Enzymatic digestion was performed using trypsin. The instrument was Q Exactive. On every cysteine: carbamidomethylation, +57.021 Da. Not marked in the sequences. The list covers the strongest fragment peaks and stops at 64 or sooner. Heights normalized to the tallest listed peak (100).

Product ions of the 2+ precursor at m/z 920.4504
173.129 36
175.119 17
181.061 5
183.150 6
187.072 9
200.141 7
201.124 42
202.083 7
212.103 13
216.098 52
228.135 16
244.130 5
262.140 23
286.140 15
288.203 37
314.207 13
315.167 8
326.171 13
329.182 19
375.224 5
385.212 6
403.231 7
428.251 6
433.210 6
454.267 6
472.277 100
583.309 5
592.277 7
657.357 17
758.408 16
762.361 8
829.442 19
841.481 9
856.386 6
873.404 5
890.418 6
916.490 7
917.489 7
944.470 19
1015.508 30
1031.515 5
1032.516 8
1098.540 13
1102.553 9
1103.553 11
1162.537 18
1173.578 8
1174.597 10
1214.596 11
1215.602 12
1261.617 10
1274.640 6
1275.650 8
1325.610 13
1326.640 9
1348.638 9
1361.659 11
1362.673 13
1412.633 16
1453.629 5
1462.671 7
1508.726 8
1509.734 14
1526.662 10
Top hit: SLLNSYM[+15.9949]ADATGQPLDK
Reliability: 99%
Could also be: n/a
Molecular formula: C78H126N20O29S | Calculated mass: 1838.8720 Da | Error: +7.7 ppm | Backbone bonds with an ion: 13 of 16 | Residues whose order the peaks leave open: S1-L2, G12-Q13, D16-K17
Assignments: 173.129 -> a2, 187.072 -> int AD, 200.141 -> int LN-CO, 201.124 -> b2, 202.083 -> int NS, 228.135 -> int LN, 244.130 -> y2-H2O, 262.140 -> y2, 314.207 -> b3, 315.167 -> int LNS, 326.171 -> int PLD, 375.224 -> y3, 428.251 -> b4, 454.267 -> y4-H2O, 472.277 -> y4, 583.309 -> y5-NH3, 657.357 -> y6, 758.408 -> y7, 829.442 -> y8, 944.470 -> y9, 1015.508 -> y10, 1098.540 -> y11-CH4SO, 1162.537 -> y11, 1325.610 -> y12, 1348.638 -> y13-CH4SO, 1412.633 -> y13